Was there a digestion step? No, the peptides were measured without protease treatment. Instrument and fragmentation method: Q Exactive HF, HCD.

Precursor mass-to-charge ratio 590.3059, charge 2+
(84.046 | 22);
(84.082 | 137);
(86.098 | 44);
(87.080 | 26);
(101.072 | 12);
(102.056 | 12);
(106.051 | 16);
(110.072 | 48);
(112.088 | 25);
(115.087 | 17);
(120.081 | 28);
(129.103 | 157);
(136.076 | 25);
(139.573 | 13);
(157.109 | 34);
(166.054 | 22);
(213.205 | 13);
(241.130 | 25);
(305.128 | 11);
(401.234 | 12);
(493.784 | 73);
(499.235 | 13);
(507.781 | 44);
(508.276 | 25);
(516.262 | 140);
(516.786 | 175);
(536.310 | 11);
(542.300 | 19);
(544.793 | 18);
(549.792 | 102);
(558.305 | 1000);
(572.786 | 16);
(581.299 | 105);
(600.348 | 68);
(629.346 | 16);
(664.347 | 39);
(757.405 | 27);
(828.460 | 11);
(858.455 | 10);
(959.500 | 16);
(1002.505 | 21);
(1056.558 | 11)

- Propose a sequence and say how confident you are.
  1. RMIDIQTRM(+15.99): 0.99

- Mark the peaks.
  84.05: imm(Q-17); 86.10: imm(L/I); 101.07: imm(Q); 102.06: y1-64; 112.09: imm(R-17); 166.05: y1; 305.13: y2-17; 401.23: b3; 499.24: b4-17; 507.78: b8^2+; 516.26: b4; 558.31: precursor-64^2+; 581.30: precursor-18^2+; 600.35: y5-64; 629.35: b5; 664.35: y5; 757.41: b6; 828.46: y7-64; 858.46: b7; 959.50: y8-64

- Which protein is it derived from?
  18S rRNA (guanine-N(7))-methyltransferase (BUD23, O43709), residues 31 to 39.

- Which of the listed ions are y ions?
  y1 and y5.

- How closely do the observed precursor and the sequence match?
  Since the calculated m/z is 590.3023, the error works out to +6.1 ppm.

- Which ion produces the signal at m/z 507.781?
  At m/z 507.781 the ion is b8^2+, which denotes the first 8 residues (RMIDIQTR), charge 2+.